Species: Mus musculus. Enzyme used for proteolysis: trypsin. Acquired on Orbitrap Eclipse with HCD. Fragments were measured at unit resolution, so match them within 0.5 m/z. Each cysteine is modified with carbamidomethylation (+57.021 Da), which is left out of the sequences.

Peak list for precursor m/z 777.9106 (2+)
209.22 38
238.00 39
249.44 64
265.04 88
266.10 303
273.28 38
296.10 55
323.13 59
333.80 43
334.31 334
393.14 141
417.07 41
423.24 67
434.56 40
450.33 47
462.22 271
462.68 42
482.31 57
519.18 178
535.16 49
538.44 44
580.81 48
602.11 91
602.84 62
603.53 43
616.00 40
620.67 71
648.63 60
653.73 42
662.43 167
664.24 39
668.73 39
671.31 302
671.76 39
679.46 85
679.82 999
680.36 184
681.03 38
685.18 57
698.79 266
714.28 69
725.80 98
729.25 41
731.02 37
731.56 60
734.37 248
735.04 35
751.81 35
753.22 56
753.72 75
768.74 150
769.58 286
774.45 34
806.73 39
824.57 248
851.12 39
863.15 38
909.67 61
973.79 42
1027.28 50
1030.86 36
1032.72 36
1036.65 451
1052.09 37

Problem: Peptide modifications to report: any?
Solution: None.

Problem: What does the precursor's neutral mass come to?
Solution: 1553.807 Da = 2 × (m/z − 1.00728).

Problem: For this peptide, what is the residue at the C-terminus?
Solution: Residue: arginine (R).

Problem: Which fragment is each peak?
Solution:
m/z 482.31: y4
m/z 824.57: y8
m/z 1036.65: y10 +PD
m/z 679.82: y13^2+ +HQG
m/z 334.31: b3 +PVH
m/z 462.22: b4 +Q
m/z 731.56: b7 +GPD
m/z 519.18: b5 or y10^2+
m/z 768.74: p-18^2+

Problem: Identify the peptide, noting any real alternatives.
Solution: PVHQGPDAAVTGHIR (confidence 0.99)

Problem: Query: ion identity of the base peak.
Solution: m/z 679.82 represents y13^2+, namely the last 13 residues (HQGPDAAVTGHIR), charge 2+.

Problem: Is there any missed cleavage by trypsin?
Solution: None.

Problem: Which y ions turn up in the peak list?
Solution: y4, y8, y10 and y13.